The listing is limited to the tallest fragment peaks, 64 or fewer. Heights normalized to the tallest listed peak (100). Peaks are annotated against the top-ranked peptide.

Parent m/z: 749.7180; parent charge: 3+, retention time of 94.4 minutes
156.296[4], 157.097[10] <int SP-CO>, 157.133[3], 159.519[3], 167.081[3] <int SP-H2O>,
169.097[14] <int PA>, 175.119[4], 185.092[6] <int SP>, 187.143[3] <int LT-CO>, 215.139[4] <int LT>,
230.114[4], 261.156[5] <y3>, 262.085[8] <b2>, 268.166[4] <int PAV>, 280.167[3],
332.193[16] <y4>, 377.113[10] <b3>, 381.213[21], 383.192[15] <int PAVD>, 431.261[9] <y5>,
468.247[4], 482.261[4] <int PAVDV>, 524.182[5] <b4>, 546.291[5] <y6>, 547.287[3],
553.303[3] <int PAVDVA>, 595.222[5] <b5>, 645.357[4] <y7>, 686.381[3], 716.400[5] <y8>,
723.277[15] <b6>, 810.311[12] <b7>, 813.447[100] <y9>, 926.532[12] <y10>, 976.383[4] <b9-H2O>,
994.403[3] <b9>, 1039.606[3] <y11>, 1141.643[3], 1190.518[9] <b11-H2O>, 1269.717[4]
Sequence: M[Oxidation]NDFAQSPSLTLLPAVDVAGGK
Match confidence: very strong, 99%
Mods: oxidation on M1
Elemental formula: C98H159N25O33S
Mass error: +3.1 ppm
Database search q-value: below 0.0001
Protein: 1-(5-phosphoribosyl)-5-[(5-phosphoribosylamino)methylideneamino] imidazole-4-carboxamide isomerase (hisA, A0A4Y4B3E9)
Position in protein: 1-22
Measured neutral mass: 2246.132 Da
Order taken from the database: M1-N2, P8-S9, L10-T11, G20-K22

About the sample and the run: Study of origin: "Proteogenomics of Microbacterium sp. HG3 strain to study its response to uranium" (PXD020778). Species: Microbacterium sp. Sample conditions: strain: HG3. The proteins underwent trypsin digestion. Data were collected on Q Exactive HF.